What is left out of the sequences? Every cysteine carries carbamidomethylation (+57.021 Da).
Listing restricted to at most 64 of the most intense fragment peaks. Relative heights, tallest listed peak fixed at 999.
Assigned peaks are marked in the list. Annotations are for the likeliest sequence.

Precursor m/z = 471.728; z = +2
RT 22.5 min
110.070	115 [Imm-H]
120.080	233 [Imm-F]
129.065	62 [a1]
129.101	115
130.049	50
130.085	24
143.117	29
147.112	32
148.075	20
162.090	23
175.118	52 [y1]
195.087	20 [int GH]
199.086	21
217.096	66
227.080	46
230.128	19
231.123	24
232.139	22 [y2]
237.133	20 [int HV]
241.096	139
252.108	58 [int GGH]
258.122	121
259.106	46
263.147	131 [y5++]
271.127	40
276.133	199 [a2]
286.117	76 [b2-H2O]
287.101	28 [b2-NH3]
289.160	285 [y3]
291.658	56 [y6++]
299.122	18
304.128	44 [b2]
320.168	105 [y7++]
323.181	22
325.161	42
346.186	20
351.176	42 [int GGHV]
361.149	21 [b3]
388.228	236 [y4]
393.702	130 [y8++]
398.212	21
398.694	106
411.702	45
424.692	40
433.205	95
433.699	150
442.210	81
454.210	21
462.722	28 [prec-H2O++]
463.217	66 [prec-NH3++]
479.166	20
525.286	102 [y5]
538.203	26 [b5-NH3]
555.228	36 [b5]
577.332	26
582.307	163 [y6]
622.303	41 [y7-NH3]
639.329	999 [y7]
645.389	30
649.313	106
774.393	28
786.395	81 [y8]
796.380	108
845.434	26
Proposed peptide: [Acetyl]-NFGGHVGGR, strong, 85% / something else, very weak, 15%
PTMs: acetylation on the N-terminus | Molecular formula: C40H59N15O12 | Matched intensity: 66% | Bond coverage: 8 of 8 | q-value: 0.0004 | Protein match: Outer membrane protein beta-barrel domain-containing protein (Fjoh_0885, A5FLJ4) | Position in protein: 124-132 | Neutral mass: 941.441 Da | Residues whose order the peaks leave open: none

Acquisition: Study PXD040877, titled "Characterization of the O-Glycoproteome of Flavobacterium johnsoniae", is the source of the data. The sample comes from Flavobacterium johnsoniae UW101. Recorded for this sample: strain: UW101; material: soluble fraction; extract: SDS-PAGE gel bands, trypsin digest. The proteins underwent trypsin digestion. The spectra were recorded on Orbitrap Fusion Lumos.